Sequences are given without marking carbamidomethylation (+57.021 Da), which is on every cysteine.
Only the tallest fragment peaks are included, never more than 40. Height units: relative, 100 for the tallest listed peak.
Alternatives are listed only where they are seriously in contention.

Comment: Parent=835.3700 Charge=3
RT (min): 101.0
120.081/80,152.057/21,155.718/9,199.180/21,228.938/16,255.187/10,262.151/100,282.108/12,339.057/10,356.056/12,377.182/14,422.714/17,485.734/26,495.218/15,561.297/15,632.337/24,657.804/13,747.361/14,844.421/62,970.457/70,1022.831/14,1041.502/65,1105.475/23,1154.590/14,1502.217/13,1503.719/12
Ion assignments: y2 +SR 262.151, y3 +D 377.182, y5 +AI 561.297, y6 +A 632.337, y8 +PD 844.421, y8²⁺ 422.714, b6 747.361, b9 +END 1105.475, y10-H3PO4 970.457, y10-H3PO4²⁺ 485.734, y11-H3PO4 1041.502, y12-H3PO4 1154.590, a2 199.180, Imm-F 120.081
Peptide: ILEYNNENDFLAGS[Phospho]PDAAIDSR
Probability: 90%
Formula: C104H159N28O42P; Error: -0.9 ppm; Bond coverage: 7 of 21; Taxon: Homo sapiens; Precursor neutral mass: 2503.088 Da; Residues the ladder does not order: I1-N6, E7-D9, F10-S14, P15-D16, A18-I19, S21-R22

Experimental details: The sample was taken from Homo sapiens. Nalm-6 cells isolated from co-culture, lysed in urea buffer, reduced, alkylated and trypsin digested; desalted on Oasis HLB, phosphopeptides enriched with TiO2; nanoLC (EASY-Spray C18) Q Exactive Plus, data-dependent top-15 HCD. Sample details: strain: Nalm-6; material: leukaemia cells isolated from co-culture; health: acute lymphoblastic leukaemia; medium: RPMI 1640 with 10% FBS; extract: phosphopeptides (TiO2 enrichment). The digestion used trypsin.